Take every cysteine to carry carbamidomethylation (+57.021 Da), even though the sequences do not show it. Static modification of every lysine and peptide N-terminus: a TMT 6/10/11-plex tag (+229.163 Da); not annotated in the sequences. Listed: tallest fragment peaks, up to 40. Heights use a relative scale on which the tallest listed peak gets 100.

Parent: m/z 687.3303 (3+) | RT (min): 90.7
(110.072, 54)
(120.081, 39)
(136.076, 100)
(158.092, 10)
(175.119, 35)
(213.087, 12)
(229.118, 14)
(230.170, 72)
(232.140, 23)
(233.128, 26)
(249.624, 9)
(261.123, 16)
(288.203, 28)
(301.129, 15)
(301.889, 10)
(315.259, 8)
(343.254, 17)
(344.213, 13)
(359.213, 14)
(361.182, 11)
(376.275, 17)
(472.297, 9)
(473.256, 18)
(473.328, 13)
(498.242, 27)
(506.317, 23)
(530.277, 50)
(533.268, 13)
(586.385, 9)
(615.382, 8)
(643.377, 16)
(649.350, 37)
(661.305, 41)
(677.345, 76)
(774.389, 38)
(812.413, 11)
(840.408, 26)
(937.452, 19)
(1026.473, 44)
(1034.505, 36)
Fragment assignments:
175.119,y1+ +R
232.140,y2+ +G
361.182,y3+ +E
498.242,y4+ +H
249.624,y4++
661.305,y5+ +Y
774.389,y6+ +L
937.452,y7+ +Y
1034.505,y8+ +P
344.213,b1+ +N
473.256,b2+ +E
530.277,b3+ +G
677.345,b4+ +F
840.408,b5+ +Y
1026.473,b7+ +AD
158.092,y1-NH3+
649.350,a4+
812.413,a5+
213.087,DP internal
233.128,PY-CO internal
261.123,PY internal
301.129,YH internal
110.072,H immonium
120.081,F immonium
136.076,Y immonium
230.170,whole tag
Proposed sequence: NEGFYADPYLYHEGR
Probability: 0.99
Formula: C92[13C]4H131N22[15N]O28; Mass error: +2.5 ppm; Intensity explained: 81%; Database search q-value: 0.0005; Observed mass: 2058.969 Da

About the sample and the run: Species sampled: Mus musculus. Hearts lysed with or without subcellular fractionation, reduced (TCEP), alkylated (CAM), methanol/chloroform precipitated, trypsin digested, TMT 10-plex labelled (adult) or label-free (e9.5), StageTip or high-pH reversed-phase fractionated into 10 fractions, LC-MS/MS on Q Exactive HF. Conditions of this sample: material: heart; mixed conditions: sexes and strains or genotypes in one TMT set; fraction: 3. For digestion, trypsin was used. Mass spectrometer: Q Exactive HF. Fragmentation method: HCD.